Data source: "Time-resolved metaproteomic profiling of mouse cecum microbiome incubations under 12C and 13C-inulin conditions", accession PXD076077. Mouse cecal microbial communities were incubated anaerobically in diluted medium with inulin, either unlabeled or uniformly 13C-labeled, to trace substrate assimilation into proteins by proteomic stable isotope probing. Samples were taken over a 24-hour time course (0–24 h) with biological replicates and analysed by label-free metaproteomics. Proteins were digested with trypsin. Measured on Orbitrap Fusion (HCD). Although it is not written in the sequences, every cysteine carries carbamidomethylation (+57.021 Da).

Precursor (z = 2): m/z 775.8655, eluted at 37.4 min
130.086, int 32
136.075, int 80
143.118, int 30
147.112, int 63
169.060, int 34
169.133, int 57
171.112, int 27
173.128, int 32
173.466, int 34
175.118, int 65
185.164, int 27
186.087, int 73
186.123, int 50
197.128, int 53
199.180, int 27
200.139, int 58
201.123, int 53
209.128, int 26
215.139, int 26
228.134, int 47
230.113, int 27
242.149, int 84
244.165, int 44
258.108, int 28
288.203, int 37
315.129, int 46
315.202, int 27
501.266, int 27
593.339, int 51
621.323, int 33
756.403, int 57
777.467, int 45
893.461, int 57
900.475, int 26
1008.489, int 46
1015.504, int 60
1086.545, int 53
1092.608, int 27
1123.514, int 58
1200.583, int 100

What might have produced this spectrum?
GQELDDHYFGTIR (0.99)

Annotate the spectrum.
m/z 175.118: y_1+
m/z 288.203: y_2+
m/z 593.339: y_5+
m/z 756.403: y_6+
m/z 893.461: y_7+
m/z 1008.489: y_8+
m/z 1123.514: y_9+
m/z 186.087: b_2+
m/z 315.129: b_3+
m/z 169.060: b_2-NH3+
m/z 136.075: immonium Y

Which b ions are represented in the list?
b2 and b3.

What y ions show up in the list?
y1, y2, y5, y6, y7, y8 and y9.

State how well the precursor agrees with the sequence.
The deviation from the calculated m/z of 775.8653 is +0.2 ppm.